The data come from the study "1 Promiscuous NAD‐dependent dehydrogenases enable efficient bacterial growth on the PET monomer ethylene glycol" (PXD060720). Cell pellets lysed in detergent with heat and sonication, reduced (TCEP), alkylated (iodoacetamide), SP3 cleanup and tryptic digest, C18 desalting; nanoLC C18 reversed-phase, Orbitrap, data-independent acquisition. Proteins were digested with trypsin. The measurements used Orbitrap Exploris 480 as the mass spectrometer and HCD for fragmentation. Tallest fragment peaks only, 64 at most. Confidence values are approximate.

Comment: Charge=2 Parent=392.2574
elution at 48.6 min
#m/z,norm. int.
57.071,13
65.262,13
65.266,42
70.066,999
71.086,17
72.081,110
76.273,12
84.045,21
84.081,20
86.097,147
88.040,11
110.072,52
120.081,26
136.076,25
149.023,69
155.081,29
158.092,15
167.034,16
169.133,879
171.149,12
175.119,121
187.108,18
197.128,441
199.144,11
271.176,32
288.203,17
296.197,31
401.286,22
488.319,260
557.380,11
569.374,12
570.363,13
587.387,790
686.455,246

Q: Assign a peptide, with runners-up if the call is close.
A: PVVSLLR [90%]; VVPVLTR [5%]

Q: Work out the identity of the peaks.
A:
* 70.066 = Imm-P
* 169.133 = a2
* 587.387 = y5
* 197.128 = b2
* 488.319 = y4
* 686.455 = y6
* 86.097 = Imm-L/I
* 175.119 = y1
* 72.081 = Imm-V
* 271.176 = y2-NH3
* 296.197 = b3
* 401.286 = y3
* 187.108 = internal VS
* 288.203 = y2
* 158.092 = y1-NH3
* 570.363 = y5-NH3
* 171.149 = internal VV-CO
* 569.374 = y5-H2O
* 199.144 = internal VV

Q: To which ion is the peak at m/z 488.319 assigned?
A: Assignment for m/z 488.319: y4, i.e. the last 4 residues (SLLR), charge 1+.

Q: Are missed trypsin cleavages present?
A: Missed cleavages: none.